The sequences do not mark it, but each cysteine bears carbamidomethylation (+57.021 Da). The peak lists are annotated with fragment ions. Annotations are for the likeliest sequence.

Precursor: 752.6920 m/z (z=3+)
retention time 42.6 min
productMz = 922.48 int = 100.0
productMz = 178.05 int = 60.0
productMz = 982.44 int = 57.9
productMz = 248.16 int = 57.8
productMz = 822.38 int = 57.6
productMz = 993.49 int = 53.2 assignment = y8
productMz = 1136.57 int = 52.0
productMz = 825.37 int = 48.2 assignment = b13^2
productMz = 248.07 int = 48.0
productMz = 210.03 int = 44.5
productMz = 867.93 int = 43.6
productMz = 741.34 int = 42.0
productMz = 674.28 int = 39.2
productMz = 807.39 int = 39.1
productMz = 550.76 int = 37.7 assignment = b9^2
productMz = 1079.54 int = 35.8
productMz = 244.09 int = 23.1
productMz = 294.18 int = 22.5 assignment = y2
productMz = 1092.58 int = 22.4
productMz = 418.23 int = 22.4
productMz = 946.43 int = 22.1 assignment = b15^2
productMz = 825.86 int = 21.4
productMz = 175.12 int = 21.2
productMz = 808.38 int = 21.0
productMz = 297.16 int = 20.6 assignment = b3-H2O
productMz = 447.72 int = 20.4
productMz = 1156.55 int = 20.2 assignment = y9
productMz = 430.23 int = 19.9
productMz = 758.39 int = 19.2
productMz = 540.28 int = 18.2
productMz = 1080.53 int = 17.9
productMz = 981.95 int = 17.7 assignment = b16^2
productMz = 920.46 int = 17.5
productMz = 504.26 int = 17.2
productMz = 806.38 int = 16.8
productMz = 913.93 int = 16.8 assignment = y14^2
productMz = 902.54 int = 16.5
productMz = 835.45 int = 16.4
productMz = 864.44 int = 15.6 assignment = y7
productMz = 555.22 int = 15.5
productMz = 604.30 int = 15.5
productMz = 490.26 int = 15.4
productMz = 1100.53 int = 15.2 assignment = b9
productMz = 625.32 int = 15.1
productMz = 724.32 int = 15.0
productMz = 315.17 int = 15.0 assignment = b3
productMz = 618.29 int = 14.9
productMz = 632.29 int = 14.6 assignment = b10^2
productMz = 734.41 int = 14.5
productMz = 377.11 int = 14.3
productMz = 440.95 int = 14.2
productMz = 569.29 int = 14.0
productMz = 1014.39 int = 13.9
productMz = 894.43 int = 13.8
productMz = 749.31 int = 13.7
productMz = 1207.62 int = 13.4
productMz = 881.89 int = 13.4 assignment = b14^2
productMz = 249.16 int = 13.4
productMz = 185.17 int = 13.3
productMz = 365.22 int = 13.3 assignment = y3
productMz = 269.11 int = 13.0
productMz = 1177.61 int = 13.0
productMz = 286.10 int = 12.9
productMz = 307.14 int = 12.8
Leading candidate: GEKN(+0.98)FRTEHYEEQIEAFK (95%)
PTMs: deamidation on N4
Monoisotopic mass: 2255.0495 Da
Intensity explained: 21%
Cleavages seen: 9 of 17
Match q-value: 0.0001
Neutral mass: 2255.054 Da

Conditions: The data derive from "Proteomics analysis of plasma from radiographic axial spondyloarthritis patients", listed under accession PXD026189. This one is from Homo sapiens. Experimental condition: material: depleted plasma; treatment: adalimumab; clinical group: axial spondyloarthritis, non-responder. The protein sample was treated with trypsin for digestion. Spectra from Q Exactive HF.